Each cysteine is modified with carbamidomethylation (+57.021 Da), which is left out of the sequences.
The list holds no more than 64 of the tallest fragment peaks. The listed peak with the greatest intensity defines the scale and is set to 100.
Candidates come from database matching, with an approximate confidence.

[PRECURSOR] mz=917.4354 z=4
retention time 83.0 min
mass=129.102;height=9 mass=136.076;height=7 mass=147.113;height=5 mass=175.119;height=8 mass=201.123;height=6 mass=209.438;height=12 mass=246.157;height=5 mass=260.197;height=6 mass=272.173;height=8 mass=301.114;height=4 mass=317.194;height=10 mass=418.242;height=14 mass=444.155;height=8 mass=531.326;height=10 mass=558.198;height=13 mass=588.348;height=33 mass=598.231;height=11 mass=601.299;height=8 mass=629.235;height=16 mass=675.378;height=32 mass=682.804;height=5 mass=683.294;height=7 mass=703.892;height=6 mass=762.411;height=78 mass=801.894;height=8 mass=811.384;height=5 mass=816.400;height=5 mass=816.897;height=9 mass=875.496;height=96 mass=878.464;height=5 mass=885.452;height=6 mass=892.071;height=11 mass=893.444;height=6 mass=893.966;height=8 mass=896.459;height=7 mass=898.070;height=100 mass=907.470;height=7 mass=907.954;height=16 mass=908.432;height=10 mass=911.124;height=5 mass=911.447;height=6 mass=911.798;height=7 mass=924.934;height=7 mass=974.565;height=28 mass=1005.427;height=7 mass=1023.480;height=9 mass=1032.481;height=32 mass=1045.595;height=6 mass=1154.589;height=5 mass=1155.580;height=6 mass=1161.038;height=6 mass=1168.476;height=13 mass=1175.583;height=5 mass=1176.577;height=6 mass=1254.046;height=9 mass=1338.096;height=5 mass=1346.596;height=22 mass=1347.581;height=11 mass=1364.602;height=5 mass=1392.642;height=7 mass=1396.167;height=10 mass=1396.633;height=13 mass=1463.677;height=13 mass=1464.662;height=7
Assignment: EAMEHPYFYPVVKEQSQPCADNAVLSSGLTAAR selected as M+1, probability 45%; else EAMEHPYFYPVVKEQSQPCADN[+0.9840]AVLSSGLTAAR, probability 40%
Protein match: Casein kinase II subunit alpha' (CSNK2A2, P19784)
Residues: 318-350
Observed mass: 3665.712 Da (M+1 peak)
Assignments, taking the likeliest candidate: y1 at 175.119 | y2 at 246.157 | y3 at 317.194 | y4 at 418.242 | y5 at 531.326 | y6 at 588.348 | y7 at 675.378 | y8 at 762.411 | y9 at 875.496 | y10 at 974.565 | y11 at 1045.595 | y16++ at 801.894 | b5 at 598.231 | b9 at 1168.476 | b11 at 1364.602 | b11++ at 682.804 | b12 at 1463.677 | b15++ at 924.934 | b17++ at 1032.481 | b21++ at 1254.046 | b23++ at 1346.596 | b23+++ at 898.070 | b17-H2O++ at 1023.480 | b23-NH3++ at 1338.096 | LS internal at 201.123 | ADN internal at 301.114 | PCAD internal at 444.155 | PCADN internal at 558.198 | PCADNA internal at 629.235 | Y immonium at 136.076

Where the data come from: The sample under study is from Homo sapiens. The proteins were cleaved with trypsin. Fragmentation: HCD.